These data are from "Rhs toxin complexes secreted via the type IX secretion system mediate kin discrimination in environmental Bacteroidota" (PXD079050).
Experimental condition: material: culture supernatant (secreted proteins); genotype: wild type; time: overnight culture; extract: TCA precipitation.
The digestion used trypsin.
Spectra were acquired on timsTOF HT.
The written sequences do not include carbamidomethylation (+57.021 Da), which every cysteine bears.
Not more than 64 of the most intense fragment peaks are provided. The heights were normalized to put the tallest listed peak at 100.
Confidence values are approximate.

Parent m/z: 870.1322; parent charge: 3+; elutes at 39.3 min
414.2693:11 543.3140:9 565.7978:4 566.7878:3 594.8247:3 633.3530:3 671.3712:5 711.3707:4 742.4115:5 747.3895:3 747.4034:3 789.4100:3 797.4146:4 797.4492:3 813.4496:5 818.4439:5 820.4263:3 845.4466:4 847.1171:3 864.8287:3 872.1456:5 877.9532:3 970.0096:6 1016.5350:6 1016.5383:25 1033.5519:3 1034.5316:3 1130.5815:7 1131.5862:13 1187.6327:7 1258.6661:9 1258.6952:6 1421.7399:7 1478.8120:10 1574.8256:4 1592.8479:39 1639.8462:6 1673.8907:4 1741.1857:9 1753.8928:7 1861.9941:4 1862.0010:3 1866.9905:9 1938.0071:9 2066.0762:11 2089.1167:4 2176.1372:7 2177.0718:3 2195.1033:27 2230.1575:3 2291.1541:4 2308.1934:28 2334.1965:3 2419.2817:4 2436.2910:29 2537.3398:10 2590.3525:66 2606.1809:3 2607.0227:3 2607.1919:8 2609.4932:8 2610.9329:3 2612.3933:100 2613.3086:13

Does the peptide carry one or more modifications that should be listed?
Modifications to report: none.

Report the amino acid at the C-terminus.
K, that is, lysine.

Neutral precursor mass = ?
2607.375 Da, calculated as (m/z − 1.00728) × 3.

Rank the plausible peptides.
ATKIEQALNFAYKNPTANISASQK
Confidence: almost certain, 99%
Other candidates: n/a

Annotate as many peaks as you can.
633.35,y6
747.40,y7
818.44,y8
1016.54,y10
1130.58,y11
565.80,y11^2
1258.67,y12
1421.74,y13
711.37,y13^2
1639.85,y15
820.43,y15^2
1753.89,y16
1866.99,y17
1938.01,y18
2066.08,y19
1033.55,y19^2
2195.10,y20
2308.19,y21
2436.29,y22
2537.34,y23
414.27,b4
543.31,b5
671.37,b6
742.41,b7
1187.63,b11
1478.81,b13
1592.85,b14
845.45,b15^2
1861.99,b17
2089.12,b19
2176.14,b20
2334.20,b22
2177.07,y20-18
2291.15,y21-17
2419.28,y22-17
1574.83,b14-18
2230.16,b21-17